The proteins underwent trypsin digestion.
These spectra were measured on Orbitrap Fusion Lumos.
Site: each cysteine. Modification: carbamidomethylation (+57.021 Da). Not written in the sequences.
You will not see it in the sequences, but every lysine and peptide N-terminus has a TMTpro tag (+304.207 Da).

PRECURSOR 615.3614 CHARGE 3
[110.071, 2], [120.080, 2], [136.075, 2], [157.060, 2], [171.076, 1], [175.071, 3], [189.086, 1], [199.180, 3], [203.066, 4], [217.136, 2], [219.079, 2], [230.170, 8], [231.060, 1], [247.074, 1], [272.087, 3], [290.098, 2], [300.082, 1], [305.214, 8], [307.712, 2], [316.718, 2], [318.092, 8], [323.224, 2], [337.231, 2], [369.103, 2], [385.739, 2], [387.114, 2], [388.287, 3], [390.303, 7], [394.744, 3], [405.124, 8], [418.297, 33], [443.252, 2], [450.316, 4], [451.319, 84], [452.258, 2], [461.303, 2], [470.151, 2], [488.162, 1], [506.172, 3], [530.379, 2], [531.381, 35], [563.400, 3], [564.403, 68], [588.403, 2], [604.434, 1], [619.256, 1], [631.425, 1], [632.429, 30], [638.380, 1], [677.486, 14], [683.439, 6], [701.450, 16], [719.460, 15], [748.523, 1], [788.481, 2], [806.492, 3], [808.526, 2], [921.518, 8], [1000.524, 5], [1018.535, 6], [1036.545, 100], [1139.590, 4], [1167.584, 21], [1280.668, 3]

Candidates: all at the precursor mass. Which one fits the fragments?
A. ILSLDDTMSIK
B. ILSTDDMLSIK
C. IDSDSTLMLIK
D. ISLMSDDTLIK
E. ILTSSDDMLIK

Candidate E.

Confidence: confident
What each peak is: 451.319 [y1], 564.403 [y2], 677.486 [y3], 808.526 [y4], 418.297 [b1], 531.381 [b2], 632.429 [b3], 719.460 [b4], 806.492 [b5], 921.518 [b6], 1036.545 [b7], 1167.584 [b8], 1280.668 [b9], 701.450 [b4-H2O], 788.481 [b5-H2O], 1018.535 [b7-H2O], 390.303 [a1], 604.434 [a3], 1139.590 [a8], 157.060 [SS-H2O internal], 171.076 [TS-H2O internal], 175.071 [SS internal], 189.086 [TS internal], 203.066 [SD internal], 219.079 [DM-CO internal], 231.060 [DD internal], 247.074 [DM internal], 272.087 [SSD-H2O internal], 290.098 [SSD internal], 300.082 [SDD-H2O internal], 318.092 [SDD internal], 405.124 [SSDD internal], 305.214 [intact tag]